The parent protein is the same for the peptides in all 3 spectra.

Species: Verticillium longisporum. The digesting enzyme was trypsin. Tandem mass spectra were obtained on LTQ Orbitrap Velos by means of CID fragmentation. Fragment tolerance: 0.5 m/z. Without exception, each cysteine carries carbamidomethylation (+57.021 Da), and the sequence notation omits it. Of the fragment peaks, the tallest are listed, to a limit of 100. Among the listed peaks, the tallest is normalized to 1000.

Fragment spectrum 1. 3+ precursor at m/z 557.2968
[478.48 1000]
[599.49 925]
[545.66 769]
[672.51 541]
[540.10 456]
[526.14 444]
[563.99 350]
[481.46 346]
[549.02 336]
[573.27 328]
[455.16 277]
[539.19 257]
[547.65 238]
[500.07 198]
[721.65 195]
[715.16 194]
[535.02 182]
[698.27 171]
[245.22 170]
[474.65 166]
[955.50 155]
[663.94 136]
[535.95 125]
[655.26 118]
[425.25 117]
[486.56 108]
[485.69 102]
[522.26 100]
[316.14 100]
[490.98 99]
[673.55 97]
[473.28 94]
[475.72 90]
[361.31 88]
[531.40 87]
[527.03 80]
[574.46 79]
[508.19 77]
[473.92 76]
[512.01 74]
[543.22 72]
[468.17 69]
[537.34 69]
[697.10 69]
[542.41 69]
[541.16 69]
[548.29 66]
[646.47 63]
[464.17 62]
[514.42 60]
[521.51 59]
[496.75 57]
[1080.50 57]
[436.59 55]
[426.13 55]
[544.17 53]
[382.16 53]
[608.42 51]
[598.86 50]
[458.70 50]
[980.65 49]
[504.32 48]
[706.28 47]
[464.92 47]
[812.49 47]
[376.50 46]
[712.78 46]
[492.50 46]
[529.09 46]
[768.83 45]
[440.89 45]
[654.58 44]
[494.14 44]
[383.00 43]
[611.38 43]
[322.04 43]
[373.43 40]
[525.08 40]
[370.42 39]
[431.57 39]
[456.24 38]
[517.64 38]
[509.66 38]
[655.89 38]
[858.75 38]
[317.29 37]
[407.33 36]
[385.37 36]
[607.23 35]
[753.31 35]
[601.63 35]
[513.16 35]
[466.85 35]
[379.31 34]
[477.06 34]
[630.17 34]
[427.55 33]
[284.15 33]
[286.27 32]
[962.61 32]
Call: EVDEAGNPWVVITLK 0.99
Peaks accounted for:
mz,ion
478.48,y8++
599.49,y11++
672.51,y6
540.10,b10-H2O++
526.14,b5-H2O
563.99,y10++
549.02,b10++
573.27,y5
455.16,b4-H2O
500.07,b9++
721.65,y13++
715.16,b7
955.50,y8
663.94,y12++
316.14,a3
673.55,y6 13C
527.03,b5-H2O 13C
574.46,y5 13C

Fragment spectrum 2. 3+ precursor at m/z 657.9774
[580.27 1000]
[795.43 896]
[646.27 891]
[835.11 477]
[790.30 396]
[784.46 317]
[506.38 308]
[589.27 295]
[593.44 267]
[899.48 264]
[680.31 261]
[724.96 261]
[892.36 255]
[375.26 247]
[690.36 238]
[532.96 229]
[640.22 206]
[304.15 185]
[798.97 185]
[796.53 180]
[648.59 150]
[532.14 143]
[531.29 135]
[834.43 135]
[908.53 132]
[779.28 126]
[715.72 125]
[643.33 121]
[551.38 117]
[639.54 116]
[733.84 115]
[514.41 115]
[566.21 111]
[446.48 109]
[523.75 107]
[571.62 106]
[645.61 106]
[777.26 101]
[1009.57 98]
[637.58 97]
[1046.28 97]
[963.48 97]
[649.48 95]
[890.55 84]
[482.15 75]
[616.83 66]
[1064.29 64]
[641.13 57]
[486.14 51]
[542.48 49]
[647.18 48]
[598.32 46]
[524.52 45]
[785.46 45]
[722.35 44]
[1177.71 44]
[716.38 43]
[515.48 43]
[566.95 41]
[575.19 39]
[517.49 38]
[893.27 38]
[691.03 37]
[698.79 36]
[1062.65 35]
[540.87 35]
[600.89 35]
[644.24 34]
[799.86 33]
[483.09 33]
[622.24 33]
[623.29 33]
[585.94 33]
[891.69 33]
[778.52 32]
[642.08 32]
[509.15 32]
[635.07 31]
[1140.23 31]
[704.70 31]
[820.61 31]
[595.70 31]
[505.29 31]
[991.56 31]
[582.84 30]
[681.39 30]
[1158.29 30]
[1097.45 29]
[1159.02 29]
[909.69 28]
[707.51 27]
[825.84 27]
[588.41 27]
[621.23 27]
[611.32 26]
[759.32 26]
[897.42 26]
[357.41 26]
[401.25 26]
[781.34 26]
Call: (+42.01)-SNAHAQAGLATLDSSMAER 0.99
Peaks accounted for:
mz,ion
580.27,b12-H2O++
795.43,y7
835.11,b17++
790.30,b16-H2O++
506.38,y4
593.44,y5
899.48,b18++
680.31,y6
892.36,b9
375.26,y3
690.36,b14++
532.96,b11++
304.15,y2
796.53,y7 13C
908.53,y8
779.28,b8
733.84,b15++
1009.57,y9
963.48,b10
890.55,y8-H2O or b18-H2O++
722.35,b7
1177.71,b12
893.27,b9 13C
540.87,y10++
681.39,y6 13C
909.69,y8 13C

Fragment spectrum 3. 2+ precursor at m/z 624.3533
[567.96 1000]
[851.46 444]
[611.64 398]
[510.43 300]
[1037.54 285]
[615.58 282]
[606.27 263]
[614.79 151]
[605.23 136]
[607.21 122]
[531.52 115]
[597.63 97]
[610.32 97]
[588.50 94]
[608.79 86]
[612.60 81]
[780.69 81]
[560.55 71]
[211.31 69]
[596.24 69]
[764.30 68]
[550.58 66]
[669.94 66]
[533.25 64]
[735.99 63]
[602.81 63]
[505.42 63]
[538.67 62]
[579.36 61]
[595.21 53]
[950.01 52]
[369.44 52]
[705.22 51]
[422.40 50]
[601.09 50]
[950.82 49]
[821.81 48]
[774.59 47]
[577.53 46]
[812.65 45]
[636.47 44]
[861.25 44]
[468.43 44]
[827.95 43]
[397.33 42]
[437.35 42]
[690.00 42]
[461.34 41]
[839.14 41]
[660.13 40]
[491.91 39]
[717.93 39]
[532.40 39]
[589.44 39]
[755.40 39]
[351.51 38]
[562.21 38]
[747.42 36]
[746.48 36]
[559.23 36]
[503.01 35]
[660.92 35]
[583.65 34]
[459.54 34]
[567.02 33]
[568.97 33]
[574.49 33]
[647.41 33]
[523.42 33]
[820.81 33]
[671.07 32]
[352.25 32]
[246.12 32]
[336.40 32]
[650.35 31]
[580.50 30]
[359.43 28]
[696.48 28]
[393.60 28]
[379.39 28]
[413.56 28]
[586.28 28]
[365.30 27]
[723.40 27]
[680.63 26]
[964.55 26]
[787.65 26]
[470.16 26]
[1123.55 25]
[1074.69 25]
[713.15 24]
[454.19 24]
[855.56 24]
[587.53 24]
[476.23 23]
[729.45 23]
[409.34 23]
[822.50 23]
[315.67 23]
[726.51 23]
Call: LPSVSQTLFGAK 0.99
Peaks accounted for:
mz,ion
567.96,y11++
851.46,y8
510.43,y10-H2O++
1037.54,y10
615.58,p-H2O++
397.33,b4
747.42,y7-NH3
746.48,y7-H2O

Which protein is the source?
Cyanate hydratase (cyn1, A0A8I2ZBN7).

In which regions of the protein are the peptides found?
SNAHAQAGLATLDSSMAER (17-35), LPSVSQTLFGAK (36-47), EVDEAGNPWVVITLK (158-172).

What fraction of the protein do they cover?
Of the 181 residues in the protein, the peptides cover 46, or 25%.